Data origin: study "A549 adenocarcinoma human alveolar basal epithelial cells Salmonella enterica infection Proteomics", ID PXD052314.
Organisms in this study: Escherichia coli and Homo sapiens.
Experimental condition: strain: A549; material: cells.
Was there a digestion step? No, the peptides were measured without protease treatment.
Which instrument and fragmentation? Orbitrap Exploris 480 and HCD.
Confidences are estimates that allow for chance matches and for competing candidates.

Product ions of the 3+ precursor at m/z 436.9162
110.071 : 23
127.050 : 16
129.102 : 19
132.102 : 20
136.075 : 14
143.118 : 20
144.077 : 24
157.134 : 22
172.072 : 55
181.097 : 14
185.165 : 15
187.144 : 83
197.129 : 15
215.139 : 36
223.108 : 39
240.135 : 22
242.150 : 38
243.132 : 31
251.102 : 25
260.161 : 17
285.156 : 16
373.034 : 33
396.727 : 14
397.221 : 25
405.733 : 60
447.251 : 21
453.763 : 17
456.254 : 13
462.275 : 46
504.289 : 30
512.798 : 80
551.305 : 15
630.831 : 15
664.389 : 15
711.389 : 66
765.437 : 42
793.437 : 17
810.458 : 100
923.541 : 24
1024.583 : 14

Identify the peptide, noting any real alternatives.
NGLTLVSRAHQL
Conf.: 0.99

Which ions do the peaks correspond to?
110.07 = immonium H; 132.10 = y1; 144.08 = a2; 172.07 = b2; 187.14 = internal LT-CO; 197.13 = internal LT-H2O; 215.14 = internal LT; 242.15 = y2-H2O; 243.13 = y2-NH3; 260.16 = y2; 285.16 = b3; 396.73 = y7-H2O 2+; 397.22 = y3; 405.73 = y7 2+; 453.76 = y8-NH3 2+; 462.28 = y8 2+; 504.29 = y9-NH3 2+; 512.80 = y9 2+; 711.39 = y6; 793.44 = y7-NH3; 810.46 = y7; 923.54 = y8; 1024.58 = y9

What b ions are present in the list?
b2 and b3.

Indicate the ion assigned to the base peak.
The ion at m/z 810.458 is y7, corresponding to the last 7 residues (VSRAHQL), charge 1+.